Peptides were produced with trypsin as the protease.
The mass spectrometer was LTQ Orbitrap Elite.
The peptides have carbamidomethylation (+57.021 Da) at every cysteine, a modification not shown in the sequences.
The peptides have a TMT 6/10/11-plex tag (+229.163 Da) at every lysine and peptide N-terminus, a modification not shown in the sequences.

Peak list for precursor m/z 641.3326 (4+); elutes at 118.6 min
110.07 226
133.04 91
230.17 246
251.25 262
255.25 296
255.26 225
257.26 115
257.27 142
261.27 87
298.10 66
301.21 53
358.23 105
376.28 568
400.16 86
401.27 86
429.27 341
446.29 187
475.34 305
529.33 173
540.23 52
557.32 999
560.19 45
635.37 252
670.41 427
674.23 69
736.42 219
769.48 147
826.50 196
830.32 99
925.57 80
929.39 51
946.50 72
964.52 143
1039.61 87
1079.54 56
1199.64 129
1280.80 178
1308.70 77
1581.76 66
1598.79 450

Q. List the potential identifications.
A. AGAQIVGVNCHFDPMTCVK (confidence 0.99)

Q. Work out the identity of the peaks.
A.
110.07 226 immonium H
133.04 91 immonium C(cam)
230.17 246 intact tag
251.25 262 none
255.25 296 none
255.26 225 none
257.26 115 none
257.27 142 none
261.27 87 none
298.10 66 internal CH
301.21 53 b1+
358.23 105 b2+
376.28 568 y1+
400.16 86 internal HFD
401.27 86 a3+
429.27 341 b3+
446.29 187 none
475.34 305 y2+
529.33 173 a4+
540.23 52 none
557.32 999 b4+
560.19 45 internal CHFD
635.37 252 y3+
670.41 427 b5+
674.23 69 none
736.42 219 y4+
769.48 147 b6+
826.50 196 b7+
830.32 99 none
925.57 80 b8+
929.39 51 none
946.50 72 y6-H2O+
964.52 143 y6+
1039.61 87 b9+
1079.54 56 y7+
1199.64 129 b10+
1280.80 178 none
1308.70 77 none
1581.76 66 b13-NH3+
1598.79 450 b13+

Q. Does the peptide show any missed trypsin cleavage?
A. No site was missed.

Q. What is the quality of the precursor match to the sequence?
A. Using the theoretical m/z of 641.3312, one obtains an error of +2.1 ppm.

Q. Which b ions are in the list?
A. b1, b2, b3, b4, b5, b6, b7, b8, b9, b10 and b13.